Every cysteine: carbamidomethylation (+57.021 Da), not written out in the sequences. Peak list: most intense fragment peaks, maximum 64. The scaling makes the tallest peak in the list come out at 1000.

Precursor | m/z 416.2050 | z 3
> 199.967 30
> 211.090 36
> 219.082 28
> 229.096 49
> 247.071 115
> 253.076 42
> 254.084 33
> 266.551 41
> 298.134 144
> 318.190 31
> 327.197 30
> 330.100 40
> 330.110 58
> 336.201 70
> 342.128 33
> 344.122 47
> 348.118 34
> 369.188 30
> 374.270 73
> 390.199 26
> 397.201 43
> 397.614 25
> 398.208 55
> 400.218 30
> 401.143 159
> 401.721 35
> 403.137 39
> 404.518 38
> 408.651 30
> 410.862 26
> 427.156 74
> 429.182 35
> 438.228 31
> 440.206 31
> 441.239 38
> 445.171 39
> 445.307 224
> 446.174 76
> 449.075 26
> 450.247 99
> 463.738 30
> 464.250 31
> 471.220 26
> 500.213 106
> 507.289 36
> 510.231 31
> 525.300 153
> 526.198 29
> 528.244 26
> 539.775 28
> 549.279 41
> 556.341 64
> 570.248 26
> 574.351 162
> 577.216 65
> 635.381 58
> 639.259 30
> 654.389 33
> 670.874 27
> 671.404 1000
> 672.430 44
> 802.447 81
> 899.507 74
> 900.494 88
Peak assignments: a2 (219.082), int. PM (229.096), b2 (247.071), int. PEA (298.134), y6-H2O++ (327.197), b3-H2O (330.110), y6++ (336.201), b3 (348.118), y3 (374.270), int. PEAV (397.201), y7++ (401.721), b4-H2O (427.156), y8-H2O++ (441.239), b4 (445.171), y4 (445.307), y8++ (450.247), int. PEAVK (525.300), y10-H2O++ (549.279), y5-H2O (556.341), y5 (574.351), y6-NH3 (654.389), y6 (671.404), y7 (802.447), y8 (899.507)
Peptide: MDTPMPEAVKK
Estimated confidence: 0.99
Modifications: none; Chemical formula: C53H91N13O17S2; Calculated mass: 1245.6097 Da; Error: -13.3 ppm; Backbone bonds with an ion: 7 of 10; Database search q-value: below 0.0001; Stretches of unproven order: M1-D2, V9-K11

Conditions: Enzyme used for proteolysis: trypsin.